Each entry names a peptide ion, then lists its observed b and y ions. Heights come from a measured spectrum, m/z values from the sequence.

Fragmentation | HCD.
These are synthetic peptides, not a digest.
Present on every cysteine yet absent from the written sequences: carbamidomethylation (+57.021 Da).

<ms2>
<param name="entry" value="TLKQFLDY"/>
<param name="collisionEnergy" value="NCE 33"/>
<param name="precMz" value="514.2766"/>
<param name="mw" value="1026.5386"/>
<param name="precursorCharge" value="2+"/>
<Mz>182.081 215.139 297.108 343.234 471.293 618.361 731.445 813.414 846.472</Mz>
<RelativeIntensity>1000 170 460 40 160 220 70 360 140</RelativeIntensity>
<annotation>"y1" "b2" "y2" "b3" "b4" "b5" "b6" "y6" "b7"</annotation>
</ms2>

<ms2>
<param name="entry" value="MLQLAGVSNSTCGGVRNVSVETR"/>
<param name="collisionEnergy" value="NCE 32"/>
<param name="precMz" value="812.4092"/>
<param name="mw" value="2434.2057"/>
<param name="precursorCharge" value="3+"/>
<Mz>175.119 245.132 276.167 296.158 373.190 486.274 557.312 587.320 591.310 614.333 667.336 713.401 717.860 761.376 804.421 818.397 861.913 911.447 939.958 966.475 975.477 1032.019 1096.048 1152.590</Mz>
<RelativeIntensity>40 90 160 20 320 70 40 20 20 20 20 10 30 60 20 110 560 170 1000 30 840 430 150 20</RelativeIntensity>
<annotation>"y1" "b2" "y2" "y5++" "b3" "b4" "b5" "y11++" "y5" "b6" "y12++" "b7" "y13++" "y14++" "y7" "y15++" "y16++" "y17++" "y18++" "b19++" "y19++" "y20++" "y21++" "y22++"</annotation>
</ms2>

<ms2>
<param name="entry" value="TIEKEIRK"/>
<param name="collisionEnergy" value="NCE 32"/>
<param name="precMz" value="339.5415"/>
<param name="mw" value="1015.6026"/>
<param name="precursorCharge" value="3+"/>
<Mz>147.113 208.653 215.139 273.174 303.214 337.221 401.743 416.298 545.341 673.436 802.478</Mz>
<RelativeIntensity>160 50 240 50 230 100 90 500 1000 290 220</RelativeIntensity>
<annotation>"y1" "y3++" "b2" "y4++" "y2" "y5++" "y6++" "y3" "y4" "y5" "y6"</annotation>
</ms2>

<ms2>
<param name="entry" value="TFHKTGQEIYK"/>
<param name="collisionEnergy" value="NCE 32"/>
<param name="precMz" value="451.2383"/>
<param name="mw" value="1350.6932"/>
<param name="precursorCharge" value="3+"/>
<Mz>147.113 249.123 310.176 386.182 400.706 423.260 465.227 483.766 514.277 521.769 552.303 625.830 680.361 737.383 838.430 929.448 966.525 1042.532</Mz>
<RelativeIntensity>340 120 480 110 50 100 120 160 30 40 1000 70 10 120 500 70 220 10</RelativeIntensity>
<annotation>"y1" "b2" "y2" "b3" "b7++" "y3" "b8++" "y8++" "b4" "b9++" "y4" "y10++" "y5" "y6" "y7" "b8" "y8" "b9"</annotation>
</ms2>

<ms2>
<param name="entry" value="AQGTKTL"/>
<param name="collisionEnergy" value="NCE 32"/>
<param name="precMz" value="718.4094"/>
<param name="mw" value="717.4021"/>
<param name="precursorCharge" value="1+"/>
<Mz>200.103 233.150 257.124 358.172 361.245 462.292 486.267 519.314 587.315 647.372</Mz>
<RelativeIntensity>670 80 240 730 730 160 450 480 1000 90</RelativeIntensity>
<annotation>"b2" "y2" "b3" "b4" "y3" "y4" "b5" "y5" "b6" "y6"</annotation>
</ms2>

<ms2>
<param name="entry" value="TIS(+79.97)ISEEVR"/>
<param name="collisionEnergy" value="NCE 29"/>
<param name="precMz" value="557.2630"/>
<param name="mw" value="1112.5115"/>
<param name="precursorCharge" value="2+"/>
<Mz>175.119 215.139 274.187 382.137 403.230 532.273 619.305 732.389 899.387</Mz>
<RelativeIntensity>200 320 180 100 100 130 1000 270 810</RelativeIntensity>
<annotation>"y1" "b2" "y2" "b3" "y3" "y4" "y5" "y6" "y7"</annotation>
</ms2>

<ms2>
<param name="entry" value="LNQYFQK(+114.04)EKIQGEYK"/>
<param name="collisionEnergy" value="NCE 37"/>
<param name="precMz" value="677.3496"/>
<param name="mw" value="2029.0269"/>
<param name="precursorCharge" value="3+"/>
<Mz>147.113 228.134 310.176 356.193 496.240 618.833 624.299 737.383 756.396 837.928 865.478 994.520 1236.658</Mz>
<RelativeIntensity>680 470 1000 150 480 120 360 420 290 110 320 400 210</RelativeIntensity>
<annotation>"y1" "b2" "y2" "b3" "y4" "y9++" "y5" "y6" "y11++" "y12++" "y7" "y8" "y9"</annotation>
</ms2>